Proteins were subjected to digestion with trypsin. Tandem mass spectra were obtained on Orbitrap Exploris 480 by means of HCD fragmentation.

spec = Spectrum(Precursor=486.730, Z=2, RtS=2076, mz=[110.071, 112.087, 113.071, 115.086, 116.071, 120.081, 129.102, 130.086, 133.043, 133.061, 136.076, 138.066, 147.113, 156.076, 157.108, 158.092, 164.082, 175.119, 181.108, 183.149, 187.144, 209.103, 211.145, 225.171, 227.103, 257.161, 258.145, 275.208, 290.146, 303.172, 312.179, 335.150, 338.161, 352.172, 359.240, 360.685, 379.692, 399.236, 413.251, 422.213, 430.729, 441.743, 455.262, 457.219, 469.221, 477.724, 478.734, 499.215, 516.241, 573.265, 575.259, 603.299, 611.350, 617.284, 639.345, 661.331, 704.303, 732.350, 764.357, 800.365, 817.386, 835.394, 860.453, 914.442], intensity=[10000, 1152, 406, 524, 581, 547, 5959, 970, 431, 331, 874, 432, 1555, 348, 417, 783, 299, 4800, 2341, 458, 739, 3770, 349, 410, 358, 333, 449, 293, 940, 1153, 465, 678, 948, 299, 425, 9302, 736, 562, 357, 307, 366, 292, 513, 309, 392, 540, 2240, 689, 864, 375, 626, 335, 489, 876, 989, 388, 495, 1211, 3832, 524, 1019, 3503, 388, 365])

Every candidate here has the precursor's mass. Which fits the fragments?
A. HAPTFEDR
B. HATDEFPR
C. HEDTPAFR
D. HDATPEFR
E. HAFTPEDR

Option: E; peptide: HAFTPEDR.

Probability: 99%
Fragment annotation: 110.071: H immonium | 175.119: y1 | 764.357: y6 | 209.103: b2 | 835.394: y7 | 181.108: a2 | 112.087: R-NH3 immonium | 817.386: y7-H2O | 338.161: b3-H2O | 290.146: y2 | 617.284: y5 | 516.241: y4 | 158.092: y1-NH3 | 499.215: y4-NH3 | 120.081: F immonium | 477.724: precursor-H2O²⁺ | 157.108: y1-H2O | 227.103: int(PE) | 457.219: b4